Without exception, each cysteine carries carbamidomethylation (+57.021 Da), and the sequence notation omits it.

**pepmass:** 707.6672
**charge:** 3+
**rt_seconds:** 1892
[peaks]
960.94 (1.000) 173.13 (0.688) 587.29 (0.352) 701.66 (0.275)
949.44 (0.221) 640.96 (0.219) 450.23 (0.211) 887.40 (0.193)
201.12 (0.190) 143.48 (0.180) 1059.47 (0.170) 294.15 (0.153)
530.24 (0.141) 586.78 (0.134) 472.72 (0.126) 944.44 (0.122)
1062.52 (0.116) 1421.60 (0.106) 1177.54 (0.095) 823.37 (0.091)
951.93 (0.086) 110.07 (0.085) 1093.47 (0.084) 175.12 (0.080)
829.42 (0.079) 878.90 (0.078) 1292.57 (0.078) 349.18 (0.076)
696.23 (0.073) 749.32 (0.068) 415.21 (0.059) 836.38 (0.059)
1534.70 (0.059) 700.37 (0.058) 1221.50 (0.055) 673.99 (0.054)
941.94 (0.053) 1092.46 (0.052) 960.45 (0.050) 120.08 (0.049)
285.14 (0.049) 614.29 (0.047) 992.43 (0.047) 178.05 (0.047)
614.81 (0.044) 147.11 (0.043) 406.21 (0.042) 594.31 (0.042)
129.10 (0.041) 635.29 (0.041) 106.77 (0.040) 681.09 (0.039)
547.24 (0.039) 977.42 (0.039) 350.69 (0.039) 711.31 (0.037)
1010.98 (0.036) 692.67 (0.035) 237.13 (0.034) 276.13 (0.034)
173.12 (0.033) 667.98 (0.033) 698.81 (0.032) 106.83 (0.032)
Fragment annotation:
110.07: imm. H
120.08: imm. F
173.13: a2+
175.12: y1+
201.12: b2+
276.13: int FQ
285.14: y5-H2O++
294.15: y5++
349.18: y3+
350.69: y6++
406.21: y7-H2O++
415.21: y7++
450.23: y4+
472.72: y8++
530.24: y9++
586.78: y10++
587.29: y5+
635.29: y11-H2O++
640.96: y16+++
673.99: y17+++
700.37: y6+
701.66: precursor-H2O+++
711.31: b12++
823.37: y14++
829.42: y7+
836.38: b14++
878.90: y15-NH3++
887.40: y15++
944.44: y8+
949.44: b8+
951.93: y16-H2O++
960.94: y16++
1059.47: y9+
1062.52: b9+
1177.54: b10+
1292.57: b11+
1534.70: b13+
Likeliest peptide: TVFQSRDDIN(+0.98)DEIHTSSR
Estimated confidence: 99%
Modifications: deamidation on N10
Molecular formula: C87H137N27O35
Monoisotopic mass: 2119.9770 Da
Mass error: +1.3 ppm
Explained intensity: 80%
Backbone bonds with an ion: 13 of 17
Protein match: Condensin complex subunit capg-1 (capg-1, G5EFJ4)
Order taken from the database: S5-D8

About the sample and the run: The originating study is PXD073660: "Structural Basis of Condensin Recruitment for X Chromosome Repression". The sample was prepared from Caenorhabditis elegans. Recombinant proteins cross-linked with 0.5 mM BS3, cross-linked bands excised from SDS-PAGE, in-gel trypsin digest; Vanquish Neo with 50 cm µPAC Neo column, 60 min gradient; Orbitrap Ascend DDA, stepped HCD. Recorded for this sample: treatment: BS3 cross-linking; dose: 0.5 mM BS3; extract: in-gel trypsin digest of cross-linked bands. Protease for the digest: trypsin. The data come from Orbitrap Ascend.